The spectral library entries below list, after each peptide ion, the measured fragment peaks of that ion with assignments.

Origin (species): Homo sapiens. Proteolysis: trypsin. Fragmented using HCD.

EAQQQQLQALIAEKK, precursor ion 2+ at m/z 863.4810
101.0715:574 <Q immonium>
110.0719:298
120.0813:333
129.0661:161
129.1026:969 <y1-18>
136.0760:279
147.1130:452 <y1>
155.0817:156
175.1192:446
183.0771:185 <b2-18>
200.1032:181 <int(AQ)>
240.0984:311
240.1342:246
242.1501:281 <int(QL)>
257.1247:509 <int(QQ)>
275.2083:593 <y2>
283.1411:175
311.1354:706 <b3-18>
328.1629:166 <int(AQQ)>
329.1465:347 <b3>
346.1730:161
368.1571:253
386.2397:210 <y3-18>
404.2504:250 <y3>
439.1936:278 <b4-18>
444.2827:162
457.2063:214 <b4>
475.2556:427
475.2898:999 <y4>
567.2510:218 <b5-18>
585.2599:207 <b5>
588.3383:287
588.3757:338 <y5>
605.2419:289
639.3328:191
690.9003:347 <y12-17^2+>
695.3067:187 <b6-18>
699.4133:171 <y12^2+>
701.4554:319 <y6>
717.3826:555
754.4350:265 <y13-18^2+>
754.9291:446 <y13-17^2+>
772.4935:612 <y7>
808.3962:219 <b7-18>
834.4343:277
845.9648:247
852.4835:227
854.4756:420 <precursor-18^2+>
854.9753:582 <precursor-17^2+>
883.5213:225 <y8-17>
900.5529:564 <y8>
947.5151:239
976.5498:259
1007.4901:175 <b9-18>
1013.6362:796 <y9>
1025.5077:166 <b9>
1083.6237:218
1088.5808:235
1124.6715:225 <y10-17>
1141.6958:770 <y10>
1252.7305:300 <y11-17>
1269.7581:536 <y11>
1397.8196:276 <y12>
1503.8115:157
ID confidence: 99%

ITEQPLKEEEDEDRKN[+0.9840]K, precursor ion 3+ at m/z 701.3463
101.0709:267 <Q immonium>
102.0551:326 <E immonium>
129.0659:232
129.1021:999 <y1-18>
130.0863:194 <y1-17>
142.1227:252
147.0765:103
147.1125:189 <y1>
175.1190:161
183.1493:172 <int(PL-28)>
187.0711:151
187.1436:596 <a2>
197.1281:381 <b2-18>
203.1024:146 <int(TE-28)>
211.1437:108 <int(PL)>
212.1033:60
213.0849:55 <int(TE-18)>
215.1385:388 <b2>
217.0817:133
231.0962:207 <int(TE)>
240.0978:189 <int(EQ-18)>
240.1333:100
241.0811:96
258.1085:204 <int(EQ)>
262.1384:57 <y2>
326.1733:206 <b3-18>
339.2381:119 <int(PLK)>
359.1547:193 <int(TEQ)>
361.2059:54
428.2226:48
512.7609:117
546.3328:160 <y4>
628.3360:220
652.3359:54
652.8413:105
663.9862:96
710.8297:131 <y11^2+>
742.8387:57
751.8439:126
767.8679:93
775.3169:59
790.4009:154 <y6>
791.3907:50
797.8726:50
798.3590:56
806.8904:208 <y13-18^2+>
807.3873:231 <y13-17^2+>
815.8979:827 <y13^2+>
841.3892:96
862.3974:52
871.4136:294 <y14-17^2+>
871.9008:114
905.4217:90 <y7>
931.4177:49
944.4460:103 <y15^2+>
944.9458:149 <y15^2+ M+1>
994.9624:153 <y16^2+>
995.4662:244 <y16^2+ M+1>
1034.4642:106 <y8>
1146.4607:51
1163.5073:94 <y9>
1292.5623:235 <y10>
1293.5497:96
1421.6370:53
ID confidence: 99%

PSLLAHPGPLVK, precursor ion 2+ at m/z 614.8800
110.0728:149 <H immonium>
120.0820:98
129.1037:261 <y1-18>
130.0878:120 <y1-17>
136.0763:51
147.1143:337 <y1>
157.0986:109 <a2>
167.0827:290 <b2-18>
169.8851:50
185.0934:501 <b2>
197.1295:56
199.1805:53
201.1273:45 <int(SL)>
229.1189:59
233.4692:57
246.0457:66
246.1845:108 <y2>
280.1678:311 <b3-18>
298.1771:524 <b3>
337.2243:72
356.0708:70
365.2213:72 <int(PGPL)>
383.2660:106 <a4>
411.2625:109 <b4>
464.2928:104 <b5-18>
482.3032:72 <b5>
513.3468:253 <y5>
591.3622:115
610.3975:999 <y6>
619.3627:331 <b6>
620.3583:89
729.4420:246
734.1172:81
747.4593:272 <y7>
818.4981:394 <y8>
931.5838:326 <y9>
983.5711:92 <b10>
1044.6791:136 <y10>
1082.6287:112
1131.7023:110 <y11>
1132.6848:111
1187.1937:82
ID confidence: 90%